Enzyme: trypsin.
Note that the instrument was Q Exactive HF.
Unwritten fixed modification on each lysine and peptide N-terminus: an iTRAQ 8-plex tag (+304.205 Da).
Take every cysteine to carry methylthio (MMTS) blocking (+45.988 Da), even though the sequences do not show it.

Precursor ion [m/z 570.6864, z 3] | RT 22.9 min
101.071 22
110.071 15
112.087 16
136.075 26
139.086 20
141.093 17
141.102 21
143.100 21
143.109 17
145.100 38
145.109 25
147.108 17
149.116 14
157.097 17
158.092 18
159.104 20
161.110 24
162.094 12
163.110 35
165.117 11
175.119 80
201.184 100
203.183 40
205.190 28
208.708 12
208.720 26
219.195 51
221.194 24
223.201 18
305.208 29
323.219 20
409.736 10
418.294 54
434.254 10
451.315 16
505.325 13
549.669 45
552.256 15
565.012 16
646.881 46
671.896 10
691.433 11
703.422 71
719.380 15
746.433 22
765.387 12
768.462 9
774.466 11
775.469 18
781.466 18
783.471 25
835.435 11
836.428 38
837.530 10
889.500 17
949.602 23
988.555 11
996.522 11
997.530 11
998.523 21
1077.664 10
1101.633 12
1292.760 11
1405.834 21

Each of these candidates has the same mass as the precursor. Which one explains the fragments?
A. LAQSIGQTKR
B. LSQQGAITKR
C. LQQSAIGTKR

(B)

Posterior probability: 0.99
Peaks accounted for:
| m/z | ion |
|---|---|
| 175.119 | y1 |
| 418.294 | b1 |
| 646.881 | y9++ |
| 949.602 | y6 |
| 101.071 | imm Q |
| 158.092 | y1-NH3 |
| 889.500 | b6 |
| 565.012 | prec-NH3+++ |
| 112.087 | imm R-NH3 |
| 505.325 | b2 |
| 1292.760 | y9 |
| 691.433 | y3-NH3 |
| 1077.664 | y7 |
| 768.462 | b9++ |